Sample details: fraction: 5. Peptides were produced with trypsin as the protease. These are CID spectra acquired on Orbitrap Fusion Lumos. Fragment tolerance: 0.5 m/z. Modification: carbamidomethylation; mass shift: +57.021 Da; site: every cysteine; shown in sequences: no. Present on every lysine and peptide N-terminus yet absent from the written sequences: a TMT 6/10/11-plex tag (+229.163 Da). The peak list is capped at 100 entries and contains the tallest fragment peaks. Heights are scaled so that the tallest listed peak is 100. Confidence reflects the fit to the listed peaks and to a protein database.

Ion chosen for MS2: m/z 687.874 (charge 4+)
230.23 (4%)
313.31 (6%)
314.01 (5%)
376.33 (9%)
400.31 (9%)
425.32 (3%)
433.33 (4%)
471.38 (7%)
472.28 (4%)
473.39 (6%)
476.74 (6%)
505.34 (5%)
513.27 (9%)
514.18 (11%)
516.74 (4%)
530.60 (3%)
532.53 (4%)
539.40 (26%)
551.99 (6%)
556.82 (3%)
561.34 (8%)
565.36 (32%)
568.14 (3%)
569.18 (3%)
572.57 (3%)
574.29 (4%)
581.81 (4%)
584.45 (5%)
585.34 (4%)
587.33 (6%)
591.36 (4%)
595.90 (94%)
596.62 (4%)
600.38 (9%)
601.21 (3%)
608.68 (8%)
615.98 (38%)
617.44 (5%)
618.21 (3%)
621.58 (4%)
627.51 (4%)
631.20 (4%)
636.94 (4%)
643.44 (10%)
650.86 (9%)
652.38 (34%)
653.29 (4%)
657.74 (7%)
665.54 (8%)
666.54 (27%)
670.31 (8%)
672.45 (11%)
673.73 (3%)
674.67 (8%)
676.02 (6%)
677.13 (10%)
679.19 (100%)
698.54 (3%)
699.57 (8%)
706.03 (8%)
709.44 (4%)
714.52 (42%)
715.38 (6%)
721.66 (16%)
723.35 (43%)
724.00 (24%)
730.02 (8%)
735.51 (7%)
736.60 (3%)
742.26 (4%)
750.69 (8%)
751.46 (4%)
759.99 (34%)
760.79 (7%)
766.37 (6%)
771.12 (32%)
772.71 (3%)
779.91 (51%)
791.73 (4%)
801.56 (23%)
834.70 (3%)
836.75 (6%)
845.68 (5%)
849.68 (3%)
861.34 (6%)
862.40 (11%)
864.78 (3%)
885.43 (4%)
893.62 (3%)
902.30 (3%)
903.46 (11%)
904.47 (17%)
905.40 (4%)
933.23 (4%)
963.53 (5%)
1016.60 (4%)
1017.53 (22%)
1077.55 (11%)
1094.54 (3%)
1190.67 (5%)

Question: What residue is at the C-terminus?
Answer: That is lysine (K).

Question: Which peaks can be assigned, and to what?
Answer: 376.33 -> y1 +K, 433.33 -> y2 +G, 561.34 -> y3 +Q, 565.36 -> y8(2+), 615.98 -> y9(2+) +T, 666.54 -> y10(2+) +T, 723.35 -> y11(2+) +N, 779.91 -> y12(2+) +L, 893.62 -> y14(2+) +NL, 963.53 -> b6, 1077.55 -> b7 +N, 539.40 -> b7(2+), 1190.67 -> b8 +L, 652.38 -> b9(2+) +L, 759.99 -> b11(2+) +NT, 672.45 -> y4-H2O, 771.12 -> y12-H2O(2+), 801.56 -> b12-H2O(2+), 595.90 -> b8(2+) or y14(3+), 714.52 -> y11-H2O(2+) or y17(3+)

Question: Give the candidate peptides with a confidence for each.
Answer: MFVELNNLLNTTPDRAEQGK
Est. probability: 99%
Close rivals: nothing close

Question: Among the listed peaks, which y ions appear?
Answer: y1, y2, y3, y8, y9, y10, y11, y12 and y14.

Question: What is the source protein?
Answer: Elongator complex protein 6 (ELP6, Q0PNE2), residues 1 to 20.